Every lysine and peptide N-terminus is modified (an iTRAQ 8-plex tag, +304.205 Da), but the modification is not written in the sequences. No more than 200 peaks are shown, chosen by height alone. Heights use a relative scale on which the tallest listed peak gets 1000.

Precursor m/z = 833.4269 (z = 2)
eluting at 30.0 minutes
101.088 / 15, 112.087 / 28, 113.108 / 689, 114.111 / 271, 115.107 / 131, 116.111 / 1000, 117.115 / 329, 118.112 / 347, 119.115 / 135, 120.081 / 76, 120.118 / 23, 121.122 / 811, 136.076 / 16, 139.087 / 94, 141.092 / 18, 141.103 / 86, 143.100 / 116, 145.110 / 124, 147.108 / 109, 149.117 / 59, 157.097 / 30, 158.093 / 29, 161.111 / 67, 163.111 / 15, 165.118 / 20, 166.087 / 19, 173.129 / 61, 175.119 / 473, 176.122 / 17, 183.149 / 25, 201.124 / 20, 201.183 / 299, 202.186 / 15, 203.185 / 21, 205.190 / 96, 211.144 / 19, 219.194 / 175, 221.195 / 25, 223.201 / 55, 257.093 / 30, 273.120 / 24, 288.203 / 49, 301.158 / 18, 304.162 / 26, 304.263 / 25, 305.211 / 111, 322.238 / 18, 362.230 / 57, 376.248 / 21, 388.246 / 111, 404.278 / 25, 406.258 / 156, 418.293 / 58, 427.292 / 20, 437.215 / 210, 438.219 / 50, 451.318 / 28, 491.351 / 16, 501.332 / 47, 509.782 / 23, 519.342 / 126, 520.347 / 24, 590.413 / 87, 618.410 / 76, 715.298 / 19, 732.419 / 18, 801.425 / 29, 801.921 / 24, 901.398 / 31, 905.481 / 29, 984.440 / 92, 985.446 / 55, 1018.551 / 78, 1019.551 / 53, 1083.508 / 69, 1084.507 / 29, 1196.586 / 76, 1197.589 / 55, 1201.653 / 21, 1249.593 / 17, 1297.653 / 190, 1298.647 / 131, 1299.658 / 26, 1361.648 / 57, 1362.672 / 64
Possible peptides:
- TLVM(ox)SVYDFDR	0.99
Modifications: oxidation on M4 | Theoretical neutral mass: 1664.8387 Da | Precursor mass error: +0.4 ppm | Explained intensity: 67% | Backbone bonds with an ion: 7 of 10 | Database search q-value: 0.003 | Measured neutral mass: 1664.839 Da
Marked peaks:
* 116.111 = tag reporter
* 121.122 = tag reporter
* 113.108 = tag reporter
* 175.119 = y1
* 118.112 = tag reporter
* 117.115 = tag reporter
* 114.111 = tag reporter
* 437.215 = y3
* 406.258 = b1
* 119.115 = tag reporter
* 115.107 = tag reporter
* 519.342 = b2
* 305.211 = cleaved tag
* 984.440 = y8-CH4SO
* 590.413 = a3
* 1196.586 = y10-CH4SO
* 618.410 = b3
* 1083.508 = y9-CH4SO
* 985.446 = y8-CH4SO M+1
* 1197.589 = y10-CH4SO M+1
* 438.219 = y3 M+1
* 501.332 = b2-H2O
* 901.398 = y7
* 158.093 = y1-NH3
* 801.425 = parent-CH4SO++
* 1084.507 = y9-CH4SO M+1
* 112.087 = R-NH3 immonium
* 520.347 = b2 M+1
* 273.120 = y2-NH3
* 801.921 = parent-CH4SO++ M+1
* 120.118 = tag reporter
* 715.298 = y5
* 176.122 = y1 M+1
* 491.351 = a2
* 136.076 = Y immonium

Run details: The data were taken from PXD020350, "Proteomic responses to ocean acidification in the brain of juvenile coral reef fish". Sample organism: Acanthochromis polyacanthus. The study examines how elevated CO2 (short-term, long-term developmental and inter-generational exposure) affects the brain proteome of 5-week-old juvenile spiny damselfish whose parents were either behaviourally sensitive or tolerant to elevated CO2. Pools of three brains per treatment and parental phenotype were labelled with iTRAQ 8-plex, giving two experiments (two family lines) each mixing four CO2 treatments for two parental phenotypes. Recorded for this sample: material: whole brain; time: juvenile, 5 weeks old; extract: protein, tryptic peptides, SCX fractionated; mixed channels: control and elevated CO2 (short-term, long-term, inter-generational) for sensitive and tolerant parental phenotypes. Protein cleavage by trypsin. Run on Q Exactive HF.